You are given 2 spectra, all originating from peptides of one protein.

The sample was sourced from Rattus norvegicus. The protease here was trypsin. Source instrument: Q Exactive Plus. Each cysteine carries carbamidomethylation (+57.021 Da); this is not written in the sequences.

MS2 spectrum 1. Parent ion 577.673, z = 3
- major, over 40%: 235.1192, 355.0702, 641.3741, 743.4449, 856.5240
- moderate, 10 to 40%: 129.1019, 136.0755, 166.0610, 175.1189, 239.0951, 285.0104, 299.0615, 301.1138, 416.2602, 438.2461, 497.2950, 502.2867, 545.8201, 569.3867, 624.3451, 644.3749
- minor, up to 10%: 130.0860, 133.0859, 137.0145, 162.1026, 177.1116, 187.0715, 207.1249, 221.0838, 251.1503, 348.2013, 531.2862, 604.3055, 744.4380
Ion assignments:
175.1189 y1+
416.2602 y3+
531.2862 y4+
644.3749 y5+
743.4449 y6+
856.5240 y7+
497.2950 y8++
545.8201 y9++
641.3741 b6+
438.2461 b8++
624.3451 b6-NH3+
207.1249 internal-PH-CO
235.1192 internal-PH
251.1503 internal-HL
348.2013 internal-PHL
Candidate peptides:
1. RAGKLDPHLVLDQLR - 0.99

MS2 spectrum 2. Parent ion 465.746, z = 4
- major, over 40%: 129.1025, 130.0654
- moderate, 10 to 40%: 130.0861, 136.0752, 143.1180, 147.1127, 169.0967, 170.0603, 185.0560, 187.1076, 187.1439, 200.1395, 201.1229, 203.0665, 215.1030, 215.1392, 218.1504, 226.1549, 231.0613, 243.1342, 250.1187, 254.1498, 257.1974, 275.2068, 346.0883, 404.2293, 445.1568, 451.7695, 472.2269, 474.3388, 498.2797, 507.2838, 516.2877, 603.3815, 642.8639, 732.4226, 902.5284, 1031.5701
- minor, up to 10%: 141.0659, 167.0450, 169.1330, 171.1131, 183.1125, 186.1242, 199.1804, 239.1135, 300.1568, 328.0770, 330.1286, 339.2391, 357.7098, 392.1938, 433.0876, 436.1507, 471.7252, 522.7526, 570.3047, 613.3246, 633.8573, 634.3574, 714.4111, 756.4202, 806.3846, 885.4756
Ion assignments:
147.1127 y1+
275.2068 y2+
474.3388 y4+
603.3815 y5+
732.4226 y6+
902.5284 y8+
451.7695 y8++
1031.5701 y9+
516.2877 y9++
215.1030 b2+
330.1286 b3+
445.1568 b4+
129.1025 y1-H2O+
130.0861 y1-NH3+
257.1974 y2-H2O+
714.4111 y6-H2O+
357.7098 y6-H2O++
507.2838 y9-H2O++
642.8639 y12-H2O++
187.1076 a2+
300.1568 internal-IEG
346.0883 internal-DDD
Candidate peptides:
1. VDDDLGTIEGLEEAKKK - 0.99

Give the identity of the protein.
Myosin-10 (Myh10, Q9JLT0).